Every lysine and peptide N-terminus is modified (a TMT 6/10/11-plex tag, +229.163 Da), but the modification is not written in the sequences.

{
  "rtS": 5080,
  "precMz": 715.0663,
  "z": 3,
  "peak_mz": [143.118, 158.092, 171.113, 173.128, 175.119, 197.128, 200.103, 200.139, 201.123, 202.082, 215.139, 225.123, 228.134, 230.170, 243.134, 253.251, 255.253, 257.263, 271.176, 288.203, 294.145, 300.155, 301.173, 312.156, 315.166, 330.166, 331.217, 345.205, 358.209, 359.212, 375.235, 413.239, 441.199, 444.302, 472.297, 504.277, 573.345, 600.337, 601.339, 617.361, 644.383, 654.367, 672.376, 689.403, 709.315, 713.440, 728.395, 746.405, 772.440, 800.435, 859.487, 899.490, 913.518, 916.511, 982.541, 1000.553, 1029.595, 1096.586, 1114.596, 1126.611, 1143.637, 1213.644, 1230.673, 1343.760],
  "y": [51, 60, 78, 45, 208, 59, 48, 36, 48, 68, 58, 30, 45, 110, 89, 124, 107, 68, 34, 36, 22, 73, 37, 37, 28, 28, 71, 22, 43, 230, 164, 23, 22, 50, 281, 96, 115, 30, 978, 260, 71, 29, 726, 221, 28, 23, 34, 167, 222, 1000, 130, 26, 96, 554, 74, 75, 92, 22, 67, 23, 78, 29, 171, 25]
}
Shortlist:
#1 ELEAQISNLGLELESLR (99%)
Formula: C90[13C]4H160N23[15N]O32; Calculated mass: 2142.1735 Da; Precursor mass error: +1.7 ppm; Explained intensity: 91%; Cleavages seen: 16 of 16; From protein: NAB domain-containing protein (KIW84_070753, A0A9D4VIP6); Taxon: Pisum sativum; Measured neutral mass: 2142.177 Da; Residues the ladder does not order: none
Peak labels: {"internal LG-CO": 143.118, "y1-NH3": 158.092, "internal LG": 171.113, "internal IS-CO": 173.128, "y1": 175.119, "internal AQ": 200.103, "internal NL-CO": 200.139, "internal IS": 201.123, "internal SN": 202.082, "internal LE-CO": 215.139, "internal LE-H2O": 225.123, "internal NL": 228.134, "cleaved tag": 230.170, "internal LE": 243.134, "y2-NH3": 271.176, "y2": 288.203, "internal GLE": 300.155, "internal LES-H2O": 312.156, "internal ISN": 315.166, "internal LES": 330.166, "a1": 331.217, "y3-NH3": 358.209, "b1": 359.212, "y3": 375.235, "internal LGLE": 413.239, "a2": 444.302, "b2": 472.297, "y4": 504.277, "a3": 573.345, "y5-NH3": 600.337, "b3": 601.339, "y5": 617.361, "a4": 644.383, "b4-H2O": 654.367, "b4": 672.376, "y6-H2O": 728.395, "y6": 746.405, "a5": 772.440, "b5": 800.435, "y7": 859.487, "y8-NH3": 899.490, "b6": 913.518, "y8": 916.511, "b7-H2O": 982.541, "b7": 1000.553, "y9": 1029.595, "b8-H2O": 1096.586, "b8": 1114.596, "y10-NH3": 1126.611, "y10": 1143.637, "y11-NH3": 1213.644, "y11": 1230.673, "y12": 1343.760}

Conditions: The analysed material came from Lathyrus oleraceus subsp. oleraceus. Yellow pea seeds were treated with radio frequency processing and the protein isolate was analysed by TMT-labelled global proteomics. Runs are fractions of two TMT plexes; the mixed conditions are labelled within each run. Sample details: material: seed protein isolate. The protease here was trypsin. Spectrometer: Q Exactive.